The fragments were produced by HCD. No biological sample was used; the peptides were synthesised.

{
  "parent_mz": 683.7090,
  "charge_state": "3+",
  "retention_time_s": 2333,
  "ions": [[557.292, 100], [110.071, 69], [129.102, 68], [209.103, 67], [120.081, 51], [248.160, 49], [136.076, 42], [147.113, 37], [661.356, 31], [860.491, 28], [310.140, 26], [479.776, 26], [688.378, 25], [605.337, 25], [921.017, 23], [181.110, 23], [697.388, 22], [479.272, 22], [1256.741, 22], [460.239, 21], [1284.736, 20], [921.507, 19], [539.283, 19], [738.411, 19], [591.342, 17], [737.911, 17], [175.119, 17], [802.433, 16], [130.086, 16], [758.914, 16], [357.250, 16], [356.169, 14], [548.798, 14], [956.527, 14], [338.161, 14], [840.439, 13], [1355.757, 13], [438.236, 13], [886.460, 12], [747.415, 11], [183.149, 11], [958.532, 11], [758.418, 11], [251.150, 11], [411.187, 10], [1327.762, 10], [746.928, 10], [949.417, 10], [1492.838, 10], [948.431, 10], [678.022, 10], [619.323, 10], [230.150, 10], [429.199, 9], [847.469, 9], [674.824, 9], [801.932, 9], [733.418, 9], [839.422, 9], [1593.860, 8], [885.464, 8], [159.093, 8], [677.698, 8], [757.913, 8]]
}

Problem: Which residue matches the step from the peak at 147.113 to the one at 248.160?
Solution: Between the peaks lies a gap of 101.047, matching threonine (T), for which the residue mass is 101.048.

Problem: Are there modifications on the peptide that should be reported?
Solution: No modifications to list.

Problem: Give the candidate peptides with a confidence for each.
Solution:
1. HAFLELQRTLPSVPPDTK: confident, 99%

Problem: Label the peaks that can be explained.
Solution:
m/z 110.071: Imm-H
m/z 120.081: Imm-F
m/z 129.102: y1-H2O
m/z 130.086: y1-NH3
m/z 147.113: y1
m/z 181.110: a2
m/z 209.103: b2
m/z 230.150: y2-H2O
m/z 248.160: y2
m/z 310.140: internal PPD
m/z 338.161: b3-H2O
m/z 356.169: b3
m/z 411.187: internal PPDT
m/z 460.239: y4
m/z 539.283: y5-H2O
m/z 548.798: b9++
m/z 557.292: y5
m/z 605.337: b10++
m/z 661.356: y12-NH3++
m/z 677.698: parent-H2O+++
m/z 678.022: parent-NH3+++
m/z 688.378: b12-H2O++
m/z 697.388: b12++
m/z 737.911: b13-H2O++
m/z 738.411: b13-NH3++
m/z 746.928: b13++
m/z 840.439: y8
m/z 847.469: y15++
m/z 921.017: y16++
m/z 956.527: y17++
m/z 1492.838: b13

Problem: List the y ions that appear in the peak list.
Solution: y1, y2, y4, y5, y8, y15, y16 and y17.

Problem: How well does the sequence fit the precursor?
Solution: The calculated m/z is 683.7091, so the error is -0.1 ppm.